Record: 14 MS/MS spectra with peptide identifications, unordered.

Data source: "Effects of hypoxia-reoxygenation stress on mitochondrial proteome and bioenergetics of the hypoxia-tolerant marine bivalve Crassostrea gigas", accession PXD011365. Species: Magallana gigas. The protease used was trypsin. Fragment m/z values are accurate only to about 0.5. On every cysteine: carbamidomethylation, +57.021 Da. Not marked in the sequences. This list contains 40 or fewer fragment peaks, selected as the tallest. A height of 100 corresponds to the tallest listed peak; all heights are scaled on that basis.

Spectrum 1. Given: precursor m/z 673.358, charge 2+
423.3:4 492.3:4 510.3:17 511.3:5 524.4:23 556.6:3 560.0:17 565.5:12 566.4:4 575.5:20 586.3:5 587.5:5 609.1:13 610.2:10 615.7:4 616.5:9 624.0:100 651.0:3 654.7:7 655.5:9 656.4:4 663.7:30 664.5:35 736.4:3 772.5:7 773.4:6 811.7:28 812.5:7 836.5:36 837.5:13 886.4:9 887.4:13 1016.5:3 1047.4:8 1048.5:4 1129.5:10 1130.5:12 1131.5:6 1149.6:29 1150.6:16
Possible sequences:
* VPPSEPEPQLPR (90%)
Marked peaks: b5-18 at 492.3, b5 at 510.3, b5 M+1 at 511.3, y10^2+ at 575.5, y11^2+ at 624.0, p-18^2+ at 664.5, b7 at 736.4, y7 at 836.5, y7 M+1 at 837.5, y10 at 1149.6, y10 M+1 at 1150.6

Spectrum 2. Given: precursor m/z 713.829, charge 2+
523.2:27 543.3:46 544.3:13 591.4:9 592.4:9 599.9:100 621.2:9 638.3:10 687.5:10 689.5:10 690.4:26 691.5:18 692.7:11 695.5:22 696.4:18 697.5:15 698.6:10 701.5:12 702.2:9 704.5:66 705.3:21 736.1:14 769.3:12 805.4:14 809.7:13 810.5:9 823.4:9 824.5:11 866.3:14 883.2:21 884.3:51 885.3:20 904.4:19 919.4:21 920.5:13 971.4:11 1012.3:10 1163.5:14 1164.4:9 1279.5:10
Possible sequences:
* LDWKDMDFSNR (90%)
Marked peaks: y4 at 523.2, b4 at 543.3, b4 M+1 at 544.3, y9^2+ at 599.9, y5 at 638.3, p-18^2+ at 704.5, y6 at 769.3, y7 at 884.3, y7 M+1 at 885.3, b7 at 904.4, y8 at 1012.3

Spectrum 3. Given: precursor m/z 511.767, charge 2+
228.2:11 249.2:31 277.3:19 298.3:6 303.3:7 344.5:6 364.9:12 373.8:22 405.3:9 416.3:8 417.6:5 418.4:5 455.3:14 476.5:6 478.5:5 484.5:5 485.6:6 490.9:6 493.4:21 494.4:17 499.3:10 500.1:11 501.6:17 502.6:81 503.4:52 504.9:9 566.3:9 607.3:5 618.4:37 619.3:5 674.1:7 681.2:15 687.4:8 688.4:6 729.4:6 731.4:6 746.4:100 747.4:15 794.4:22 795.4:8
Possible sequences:
* LYQDSIQR (99%)
Marked peaks: a2 at 249.2, b2 at 277.3, y2 at 303.3, y6-18^2+ at 364.9, y6^2+ at 373.8, b3 at 405.3, y3 at 416.3, y7^2+ at 455.3, p-18^2+ at 502.6, b5 at 607.3, y5 at 618.4, y5 M+1 at 619.3, y6-17 at 729.4, y6 at 746.4, y6 M+1 at 747.4

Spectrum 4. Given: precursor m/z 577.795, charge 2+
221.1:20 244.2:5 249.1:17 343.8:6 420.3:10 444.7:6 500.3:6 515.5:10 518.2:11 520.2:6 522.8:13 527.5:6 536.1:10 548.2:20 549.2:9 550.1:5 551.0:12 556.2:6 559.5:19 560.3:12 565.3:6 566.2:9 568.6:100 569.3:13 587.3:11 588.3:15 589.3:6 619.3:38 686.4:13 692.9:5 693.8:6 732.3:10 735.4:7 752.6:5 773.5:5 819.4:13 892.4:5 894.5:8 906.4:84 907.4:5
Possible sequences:
* TFSSIAQSWK (99%)
Marked peaks: a2 at 221.1, b2 at 249.1, y3 at 420.3, y8-18^2+ at 444.7, b5-18 at 518.2, y9^2+ at 527.5, y4 at 548.2, y4 M+1 at 549.2, p-18^2+ at 568.6, y5 at 619.3, y6 at 732.3, b7 at 735.4, y7 at 819.4, y8 at 906.4, y8 M+1 at 907.4

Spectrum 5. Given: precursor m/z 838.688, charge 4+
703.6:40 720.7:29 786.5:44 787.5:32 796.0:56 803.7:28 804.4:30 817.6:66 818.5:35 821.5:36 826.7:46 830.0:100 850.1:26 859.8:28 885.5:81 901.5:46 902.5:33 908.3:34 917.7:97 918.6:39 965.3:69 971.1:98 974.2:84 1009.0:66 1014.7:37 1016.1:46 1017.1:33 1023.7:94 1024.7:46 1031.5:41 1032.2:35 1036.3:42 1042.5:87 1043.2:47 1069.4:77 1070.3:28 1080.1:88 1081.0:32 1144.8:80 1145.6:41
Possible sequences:
* LNTIMDYDKVLVLDQGLVKEYDSPDNLLK (99%)
Marked peaks: b12^2+ at 703.6, y19^3+ or b19^3+ at 720.7, y7 at 786.5, y14^2+ at 796.0, b14^2+ at 817.6, y15^2+ at 859.8, y8 at 901.5, y8 M+1 at 902.5, y16^2+ or b24^3+ at 917.7, y17^2+ at 974.2, b18^2+ at 1016.1, y18^2+ at 1023.7, y19^2+ or b19^2+ at 1080.1, b20^2+ at 1144.8

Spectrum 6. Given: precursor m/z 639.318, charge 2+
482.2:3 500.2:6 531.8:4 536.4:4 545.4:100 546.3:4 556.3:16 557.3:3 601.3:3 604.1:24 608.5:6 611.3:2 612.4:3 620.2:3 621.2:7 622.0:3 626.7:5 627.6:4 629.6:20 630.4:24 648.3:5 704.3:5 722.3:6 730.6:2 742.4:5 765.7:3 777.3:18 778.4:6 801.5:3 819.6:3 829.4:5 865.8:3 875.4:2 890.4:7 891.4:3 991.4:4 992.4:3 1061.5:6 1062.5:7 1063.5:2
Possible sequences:
* TSPYSWPGGVAR (99%)
Marked peaks: y10^2+ at 545.4, y6 at 556.3, y6 M+1 at 557.3, p-18^2+ at 630.4, b6-18 at 704.3, b6 at 722.3, y7 at 742.4, y8 at 829.4

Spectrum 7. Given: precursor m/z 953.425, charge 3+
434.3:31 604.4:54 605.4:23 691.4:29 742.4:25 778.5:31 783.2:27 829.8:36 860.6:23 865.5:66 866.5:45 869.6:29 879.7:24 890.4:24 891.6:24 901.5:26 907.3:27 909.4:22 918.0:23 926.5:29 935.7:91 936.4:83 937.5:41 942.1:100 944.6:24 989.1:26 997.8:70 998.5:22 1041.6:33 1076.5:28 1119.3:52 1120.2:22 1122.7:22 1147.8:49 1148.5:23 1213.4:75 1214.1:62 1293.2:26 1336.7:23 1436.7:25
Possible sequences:
* EGYQGMVDGGDNIVEATWASSSGIMQR (90%)
Marked peaks: y3 at 434.3, y5 at 604.4, y5 M+1 at 605.4, y6 at 691.4, y7 at 778.5, b15^2+ at 783.2, y8 at 865.5, y8 M+1 at 866.5, a9 at 909.4, y9 at 936.4, b19^2+ at 997.8, b22-18^2+ at 1119.3, y10 at 1122.7, b23-18^2+ at 1147.8, b24^2+ at 1213.4, b13 or y25^2+ at 1336.7

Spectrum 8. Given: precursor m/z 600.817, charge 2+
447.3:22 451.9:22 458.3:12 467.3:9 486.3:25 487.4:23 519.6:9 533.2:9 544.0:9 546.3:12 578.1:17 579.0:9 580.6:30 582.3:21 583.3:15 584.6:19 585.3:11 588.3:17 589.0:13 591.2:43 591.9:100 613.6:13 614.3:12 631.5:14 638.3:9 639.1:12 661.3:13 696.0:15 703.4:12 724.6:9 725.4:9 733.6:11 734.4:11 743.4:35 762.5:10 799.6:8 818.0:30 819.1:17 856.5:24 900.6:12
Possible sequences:
* SGTVIYIEYR (90%)
Marked peaks: b5 at 458.3, y3 at 467.3, y4 at 580.6, p-18^2+ at 591.9, y5 at 743.4, y6 at 856.5

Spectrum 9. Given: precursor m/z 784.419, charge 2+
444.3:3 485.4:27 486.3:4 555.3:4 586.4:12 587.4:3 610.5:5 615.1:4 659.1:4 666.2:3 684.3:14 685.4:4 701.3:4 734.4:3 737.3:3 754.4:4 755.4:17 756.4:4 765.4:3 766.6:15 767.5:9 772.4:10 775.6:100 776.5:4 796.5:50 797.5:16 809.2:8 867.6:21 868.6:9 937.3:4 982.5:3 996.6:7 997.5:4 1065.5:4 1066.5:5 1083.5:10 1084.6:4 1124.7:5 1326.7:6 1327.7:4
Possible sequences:
* QLSDQEAPLTPGIAK (99%)
Marked peaks: b4 at 444.3, y5 at 485.4, y5 M+1 at 486.3, b5-17 at 555.3, y6 at 586.4, y6 M+1 at 587.4, b6-17 at 684.3, b6-17 M+1 at 685.4, b6 at 701.3, b7-18 at 754.4, b7-17 at 755.4, b7-17 M+1 at 756.4, b7 at 772.4, p-18^2+ at 775.6, y8 at 796.5, y8 M+1 at 797.5, y9 at 867.6, y9 M+1 at 868.6, b9 at 982.5, y10 at 996.6, y10 M+1 at 997.5, b10-18 at 1065.5, b10-17 at 1066.5, b10 at 1083.5, b10 M+1 at 1084.6, y11 at 1124.7, y13 at 1326.7, y13 M+1 at 1327.7

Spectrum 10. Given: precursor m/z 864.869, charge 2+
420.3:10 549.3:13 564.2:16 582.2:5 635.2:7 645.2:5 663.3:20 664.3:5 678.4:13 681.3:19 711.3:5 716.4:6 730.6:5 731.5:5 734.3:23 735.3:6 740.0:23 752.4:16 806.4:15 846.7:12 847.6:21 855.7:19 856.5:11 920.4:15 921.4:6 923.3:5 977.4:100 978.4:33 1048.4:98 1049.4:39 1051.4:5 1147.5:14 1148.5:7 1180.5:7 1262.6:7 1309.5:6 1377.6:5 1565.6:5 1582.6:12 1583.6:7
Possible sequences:
* SYTDDVAGNQEECIK (99%)
Marked peaks: y3 at 420.3, y4 at 549.3, b5-18 at 564.2, b5 at 582.2, b6-18 at 663.3, y5 at 678.4, b6 at 681.3, b7-18 at 734.3, b7-18 M+1 at 735.3, y13^2+ at 740.0, b7 at 752.4, y6 at 806.4, p-18^2+ at 855.7, y7 at 920.4, y7 M+1 at 921.4, b9 at 923.3, y8 at 977.4, y8 M+1 at 978.4, y9 at 1048.4, y9 M+1 at 1049.4, b10 at 1051.4, y10 at 1147.5, y10 M+1 at 1148.5, b11 at 1180.5, y11 at 1262.6, b12 at 1309.5, y12 at 1377.6, b14-17 at 1565.6, b14 at 1582.6, b14 M+1 at 1583.6

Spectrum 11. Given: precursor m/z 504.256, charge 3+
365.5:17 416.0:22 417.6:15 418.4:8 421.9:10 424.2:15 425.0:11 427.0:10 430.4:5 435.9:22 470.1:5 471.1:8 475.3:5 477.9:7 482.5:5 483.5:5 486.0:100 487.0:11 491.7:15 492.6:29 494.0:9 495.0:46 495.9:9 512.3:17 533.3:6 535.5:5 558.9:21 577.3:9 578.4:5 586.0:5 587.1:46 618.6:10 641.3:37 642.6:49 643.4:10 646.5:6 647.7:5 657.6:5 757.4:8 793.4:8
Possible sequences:
* NKITADNLEAMYK (99%)
Marked peaks: y3-17 at 424.2, b8^2+ at 435.9, y8^2+ at 492.6, y4 at 512.3, y5 at 641.3, b7 at 757.4

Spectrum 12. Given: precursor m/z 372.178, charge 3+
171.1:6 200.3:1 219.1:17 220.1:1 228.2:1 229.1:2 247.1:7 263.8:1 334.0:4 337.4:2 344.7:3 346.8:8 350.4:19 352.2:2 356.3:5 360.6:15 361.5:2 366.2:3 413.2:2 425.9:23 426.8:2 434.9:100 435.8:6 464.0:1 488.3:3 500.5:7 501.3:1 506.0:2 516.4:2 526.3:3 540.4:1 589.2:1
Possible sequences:
* DMENVLEHK (99%)
Marked peaks: a2 at 219.1, b2 at 247.1, y8^3+ at 334.0, y7-18^2+ at 425.9, y7^2+ at 434.9, y8^2+ at 500.5, y4 at 526.3

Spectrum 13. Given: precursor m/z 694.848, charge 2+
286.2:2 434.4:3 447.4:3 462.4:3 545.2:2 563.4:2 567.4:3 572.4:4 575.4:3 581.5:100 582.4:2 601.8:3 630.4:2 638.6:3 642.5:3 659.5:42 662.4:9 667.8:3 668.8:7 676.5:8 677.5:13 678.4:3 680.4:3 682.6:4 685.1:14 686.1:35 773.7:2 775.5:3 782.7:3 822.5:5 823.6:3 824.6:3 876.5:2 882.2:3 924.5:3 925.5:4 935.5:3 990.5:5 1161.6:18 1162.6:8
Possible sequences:
* LNPELDSSVTEGK (99%)
Marked peaks: y4 at 434.4, b5 at 567.4, y11^2+ at 581.5, y12^2+ at 638.6, p-18^2+ at 686.1, y8 at 822.5, y8 M+1 at 823.6, y9 at 935.5, y11 at 1161.6, y11 M+1 at 1162.6

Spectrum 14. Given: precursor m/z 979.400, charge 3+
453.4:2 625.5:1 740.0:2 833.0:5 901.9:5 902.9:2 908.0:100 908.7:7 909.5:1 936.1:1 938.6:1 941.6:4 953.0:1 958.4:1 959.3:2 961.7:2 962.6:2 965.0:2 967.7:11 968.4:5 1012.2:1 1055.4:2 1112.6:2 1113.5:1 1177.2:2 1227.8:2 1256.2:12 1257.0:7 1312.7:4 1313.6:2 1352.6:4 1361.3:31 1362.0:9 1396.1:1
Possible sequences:
* NTPIGTENSENDGEGGDNDDEETGRGEK (90%)
Marked peaks: y14^2+ at 740.0, y16^2+ at 833.0, y26^3+ at 908.0, y27^3+ at 941.6, b19^2+ at 959.3, y21^2+ at 1112.6, y24^2+ at 1256.2, y26^2+ at 1361.3